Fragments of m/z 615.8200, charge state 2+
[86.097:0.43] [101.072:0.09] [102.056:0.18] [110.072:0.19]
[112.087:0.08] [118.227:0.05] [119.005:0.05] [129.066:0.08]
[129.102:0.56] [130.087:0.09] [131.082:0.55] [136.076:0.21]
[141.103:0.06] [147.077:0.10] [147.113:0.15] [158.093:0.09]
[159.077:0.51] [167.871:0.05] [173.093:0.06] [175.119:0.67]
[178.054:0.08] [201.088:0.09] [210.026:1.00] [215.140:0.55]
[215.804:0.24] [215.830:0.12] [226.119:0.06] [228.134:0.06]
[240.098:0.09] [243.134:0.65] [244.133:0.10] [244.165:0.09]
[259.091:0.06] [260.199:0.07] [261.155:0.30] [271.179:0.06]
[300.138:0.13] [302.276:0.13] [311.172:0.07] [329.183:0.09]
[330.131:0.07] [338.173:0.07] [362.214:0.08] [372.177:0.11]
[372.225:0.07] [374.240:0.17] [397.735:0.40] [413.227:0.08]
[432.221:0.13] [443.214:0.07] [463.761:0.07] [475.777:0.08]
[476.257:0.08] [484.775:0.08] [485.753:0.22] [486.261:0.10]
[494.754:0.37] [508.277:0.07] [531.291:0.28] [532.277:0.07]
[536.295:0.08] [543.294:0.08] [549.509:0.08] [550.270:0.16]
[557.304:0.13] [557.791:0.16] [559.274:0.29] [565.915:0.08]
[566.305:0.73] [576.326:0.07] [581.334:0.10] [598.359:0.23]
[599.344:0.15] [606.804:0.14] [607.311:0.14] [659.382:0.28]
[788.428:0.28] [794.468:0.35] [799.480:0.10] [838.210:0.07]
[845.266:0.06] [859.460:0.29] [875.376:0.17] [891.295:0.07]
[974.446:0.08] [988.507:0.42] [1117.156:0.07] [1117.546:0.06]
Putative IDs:
#1 LEEAEKVQER - near certain
Elemental formula: C51H87N15O20
Theoretical neutral mass: 1229.6252 Da
Bond coverage: 8 of 9
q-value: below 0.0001
Source protein: TPR repeat-containing protein (Esi_0319_0029, D7FWZ8)
Residues: 68-77
Order taken from the database: Q8-E9
Explained peaks: 175.119 = y1; 243.134 = b2; 215.140 = a2; 86.097 = Imm-L/I; 988.507 = y8; 494.754 = y8²⁺; 859.460 = y7; 559.274 = y9²⁺; 788.428 = y6; 659.382 = y5; 531.291 = y4; 485.753 = y8-H2O²⁺; 102.056 = Imm-E; 550.270 = y9-H2O²⁺; 607.311 = precursor-NH3²⁺; 432.221 = y3; 372.177 = b3; 329.183 = AEK internal; 158.093 = y1-NH3; 101.072 = Imm-Q; 112.087 = Imm-R-NH3; 311.172 = AEK-H2O internal; 330.131 = EEA internal; 443.214 = b4; 1117.546 = y9

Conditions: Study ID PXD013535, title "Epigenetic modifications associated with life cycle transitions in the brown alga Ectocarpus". The sample originates from Ectocarpus siliculosus. Conditions of this sample: strain: Ec32; material: histones from isolated nuclei; extract: acid-extracted histones, SDS-PAGE gel band, protease digest. Cleavage enzyme: trypsin. Note that the data were acquired on Q Exactive HF-X with HCD fragmentation.